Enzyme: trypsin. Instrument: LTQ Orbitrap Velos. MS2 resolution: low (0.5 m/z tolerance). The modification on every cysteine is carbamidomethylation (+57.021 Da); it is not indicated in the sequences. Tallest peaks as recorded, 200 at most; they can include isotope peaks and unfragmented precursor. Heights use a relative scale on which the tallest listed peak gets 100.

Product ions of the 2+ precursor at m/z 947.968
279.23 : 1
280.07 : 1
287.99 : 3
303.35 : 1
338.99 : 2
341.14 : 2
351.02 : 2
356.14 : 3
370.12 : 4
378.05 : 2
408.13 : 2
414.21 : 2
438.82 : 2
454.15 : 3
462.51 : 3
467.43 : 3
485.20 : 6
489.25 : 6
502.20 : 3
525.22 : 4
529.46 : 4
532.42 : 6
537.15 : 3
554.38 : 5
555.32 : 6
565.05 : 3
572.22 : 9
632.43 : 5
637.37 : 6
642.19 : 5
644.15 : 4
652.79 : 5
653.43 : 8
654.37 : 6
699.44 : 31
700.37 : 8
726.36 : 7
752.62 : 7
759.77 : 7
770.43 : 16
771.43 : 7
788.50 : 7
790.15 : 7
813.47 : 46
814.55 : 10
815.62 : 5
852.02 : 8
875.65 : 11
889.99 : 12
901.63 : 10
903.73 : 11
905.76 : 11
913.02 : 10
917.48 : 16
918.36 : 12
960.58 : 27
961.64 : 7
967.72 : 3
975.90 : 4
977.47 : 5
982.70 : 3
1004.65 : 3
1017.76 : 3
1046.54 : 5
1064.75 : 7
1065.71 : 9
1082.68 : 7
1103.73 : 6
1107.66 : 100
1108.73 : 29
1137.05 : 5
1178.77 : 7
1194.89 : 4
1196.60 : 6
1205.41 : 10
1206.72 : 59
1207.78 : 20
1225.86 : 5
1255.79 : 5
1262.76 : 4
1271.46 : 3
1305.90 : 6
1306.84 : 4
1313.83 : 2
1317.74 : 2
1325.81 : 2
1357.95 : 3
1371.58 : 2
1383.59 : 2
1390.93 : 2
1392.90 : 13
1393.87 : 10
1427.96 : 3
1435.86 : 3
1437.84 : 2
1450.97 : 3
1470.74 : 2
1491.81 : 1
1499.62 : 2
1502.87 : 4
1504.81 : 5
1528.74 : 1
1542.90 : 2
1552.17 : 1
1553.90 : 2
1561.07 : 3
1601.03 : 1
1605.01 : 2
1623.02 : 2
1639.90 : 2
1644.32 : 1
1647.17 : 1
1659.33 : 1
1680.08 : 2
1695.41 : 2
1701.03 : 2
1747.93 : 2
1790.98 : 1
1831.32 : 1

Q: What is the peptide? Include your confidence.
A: EGTSQSVVFFNPLEQGR
Posterior probability: 99%

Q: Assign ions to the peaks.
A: 1107.66 (y9), 1206.72 (y10), 813.47 (y7), 699.44 (y6), 1108.73 (y9 isotope), 960.58 (y8), 1207.78 (y10 isotope), 917.48 (b9-H2O), 770.43 (b8-H2O), 1392.90 (y12), 918.36 (b9-H2O isotope), 814.55 (y7 isotope), 1393.87 (y12 isotope), 1065.71 (b10-NH3), 572.22 (b6-H2O), 700.37 (y6 isotope), 653.43 (y11 2+), 961.64 (y8 isotope), 1082.68 (b10), 788.50 (b8), 489.25 (y4), 1305.90 (y11), 485.20 (b5-H2O), 1196.60 (b11), 554.38 (y9 2+), 1306.84 (y11 isotope), 1502.87 (y13-H2O), 1747.93 (y16-H2O)

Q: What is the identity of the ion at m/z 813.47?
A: The ion y7 gives the peak at m/z 813.47; it corresponds to the last 7 residues (NPLEQGR), charge 1+.

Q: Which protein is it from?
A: Alpha-mannosidase (D5086_0000129290, A0A4U5Q7J0), residues 648 to 664 (not unique: other genes encoding it, 1).